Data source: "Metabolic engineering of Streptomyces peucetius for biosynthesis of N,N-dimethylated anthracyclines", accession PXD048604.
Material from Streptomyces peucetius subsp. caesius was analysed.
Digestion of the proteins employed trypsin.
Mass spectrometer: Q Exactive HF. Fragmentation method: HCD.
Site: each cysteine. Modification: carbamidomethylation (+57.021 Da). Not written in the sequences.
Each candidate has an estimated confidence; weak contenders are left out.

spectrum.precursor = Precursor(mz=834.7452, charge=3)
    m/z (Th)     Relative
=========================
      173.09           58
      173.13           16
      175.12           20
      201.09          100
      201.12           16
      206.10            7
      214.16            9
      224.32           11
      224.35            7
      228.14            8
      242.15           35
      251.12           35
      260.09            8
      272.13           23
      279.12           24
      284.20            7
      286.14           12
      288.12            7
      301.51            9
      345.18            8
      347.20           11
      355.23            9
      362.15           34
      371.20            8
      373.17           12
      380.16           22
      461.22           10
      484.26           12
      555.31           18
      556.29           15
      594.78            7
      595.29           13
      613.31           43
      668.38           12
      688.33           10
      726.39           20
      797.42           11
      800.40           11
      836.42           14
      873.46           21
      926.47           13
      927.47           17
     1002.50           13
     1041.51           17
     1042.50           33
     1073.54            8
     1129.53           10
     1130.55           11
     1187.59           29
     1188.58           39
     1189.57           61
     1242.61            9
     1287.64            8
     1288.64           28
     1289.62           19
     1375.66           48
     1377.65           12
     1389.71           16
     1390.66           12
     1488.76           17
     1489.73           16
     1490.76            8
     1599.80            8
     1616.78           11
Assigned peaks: b2 201.09; a2 173.09; y14 1375.66; y6 613.31; y12 M+1 1188.58; internal-IQ 242.15; y12 1187.59; y13 1288.64; b3 272.13; y8 873.46; y7 726.39; y15 1488.76; y5 556.29; y6-18 595.29; y9 1002.50; internal-DGI 286.14; internal-SDGI 373.17; y16-17^2+ 800.40; y11 1130.55; y16 1616.78; y14^2+ 688.33; internal-IQ-28 214.16; internal-IIQ 355.23; y16-17 1599.80; internal-LGG 228.14; y10 1073.54; internal-SDG 260.09; y3 371.20; internal-AES 288.12; internal-GII 284.20
Top candidate: AEAESDGIIQISTGGAEFLGGQHSK
Estimated confidence: 0.99
Modified residues: none; Elemental formula: C106H168N30O40; Theoretical neutral mass: 2501.2034 Da; Error: +4.1 ppm; Matched intensity: 54%; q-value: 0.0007; Species: Streptomyces peucetius; Neutral mass: 2501.214 Da; Peptide ends: one end was not made by the enzyme; Residues the ladder does not order: A1-E2, E4-I9, G21-Q22, H23-K25